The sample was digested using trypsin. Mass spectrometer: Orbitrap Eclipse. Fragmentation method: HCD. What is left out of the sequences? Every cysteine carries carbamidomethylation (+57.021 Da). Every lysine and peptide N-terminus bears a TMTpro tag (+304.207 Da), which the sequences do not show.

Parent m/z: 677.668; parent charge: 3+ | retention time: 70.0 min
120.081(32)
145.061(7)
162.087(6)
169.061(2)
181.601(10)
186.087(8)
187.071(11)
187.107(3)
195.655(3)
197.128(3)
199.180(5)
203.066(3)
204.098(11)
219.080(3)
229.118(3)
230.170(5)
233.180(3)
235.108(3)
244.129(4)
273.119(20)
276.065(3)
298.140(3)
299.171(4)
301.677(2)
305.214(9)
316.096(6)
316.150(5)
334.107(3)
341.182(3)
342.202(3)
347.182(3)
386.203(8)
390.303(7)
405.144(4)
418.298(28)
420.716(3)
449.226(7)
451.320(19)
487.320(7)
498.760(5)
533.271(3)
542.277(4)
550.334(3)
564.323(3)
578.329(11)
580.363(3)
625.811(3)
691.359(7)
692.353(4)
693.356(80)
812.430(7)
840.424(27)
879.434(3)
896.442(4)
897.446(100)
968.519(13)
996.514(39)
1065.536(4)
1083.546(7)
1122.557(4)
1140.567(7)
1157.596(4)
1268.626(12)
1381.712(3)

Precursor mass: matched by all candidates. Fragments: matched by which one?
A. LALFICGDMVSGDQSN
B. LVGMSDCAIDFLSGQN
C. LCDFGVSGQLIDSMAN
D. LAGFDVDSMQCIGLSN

C fits best.

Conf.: high, 99%
Assignments: immonium F (120.081) | SG internal (145.061) | y2-H2O (186.087) | y2-NH3 (187.071) | VS internal (187.107) | DS internal (203.066) | y2 (204.098) | SM internal (219.080) | ID internal (229.118) | GVS internal (244.129) | SGQ internal (273.119) | CD internal (276.065) | IDS-H2O internal (298.140) | GQL internal (299.171) | intact tag (305.214) | DSM-H2O internal (316.096) | IDS internal (316.150) | DSM internal (334.107) | LID internal (342.202) | SGQL internal (386.203) | a1 (390.303) | y4-NH3 (405.144) | b1 (418.298) | a2 (550.334) | b2 (578.329) | b3 (693.356) | a4 (812.430) | b4 (840.424) | b5-H2O (879.434) | b5 (897.446) | a6 (968.519) | b6 (996.514) | b7-H2O (1065.536) | b7 (1083.546) | b8-H2O (1122.557) | b8 (1140.567) | b9 (1268.626) | b10 (1381.712)